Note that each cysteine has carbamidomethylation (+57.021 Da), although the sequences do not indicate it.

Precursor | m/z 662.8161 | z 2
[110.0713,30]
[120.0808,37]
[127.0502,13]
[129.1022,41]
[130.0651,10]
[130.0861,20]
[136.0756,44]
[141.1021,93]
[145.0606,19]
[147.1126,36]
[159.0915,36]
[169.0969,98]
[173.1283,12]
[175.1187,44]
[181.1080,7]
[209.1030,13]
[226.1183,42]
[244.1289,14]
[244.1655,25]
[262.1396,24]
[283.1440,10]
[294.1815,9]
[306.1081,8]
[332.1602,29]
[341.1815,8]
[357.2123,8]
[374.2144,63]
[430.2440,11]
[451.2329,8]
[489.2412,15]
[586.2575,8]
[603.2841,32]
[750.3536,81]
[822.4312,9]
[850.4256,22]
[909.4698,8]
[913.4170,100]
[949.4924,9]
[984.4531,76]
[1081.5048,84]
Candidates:
  [+43.0058]-TVPAYFNDAQR (confidence 99%)
Mods: carbamylation on the N-terminus | Monoisotopic mass: 1323.6208 Da | Matched intensity: 71% | Cleavages seen: 9 of 10 | Source protein: Endoplasmic reticulum chaperone BiP (HSPA5, P11021) | Neutral mass: 1323.618 Da
Peak annotations: 120.0808 [Imm-F]; 136.0756 [Imm-Y]; 141.1021 [int(PA-CO)]; 145.0606 [b1]; 169.0969 [int(PA)]; 175.1187 [y1]; 226.1183 [b2-H2O]; 244.1289 [b2]; 332.1602 [int(PAY)]; 341.1815 [b3]; 374.2144 [y3]; 489.2412 [y4]; 586.2575 [y5-NH3]; 603.2841 [y5]; 750.3536 [y6]; 913.4170 [y7]; 984.4531 [y8]; 1081.5048 [y9]

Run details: Sampled organism(s): Homo sapiens. Sample details: clinical group: histologically normal; time: adult; material: monocytes; extract: basic reversed-phase peptide fractionation; method: basic reversed-phase fractionation, LTQ Orbitrap Velos; fraction: 14. Ions fragmented via HCD.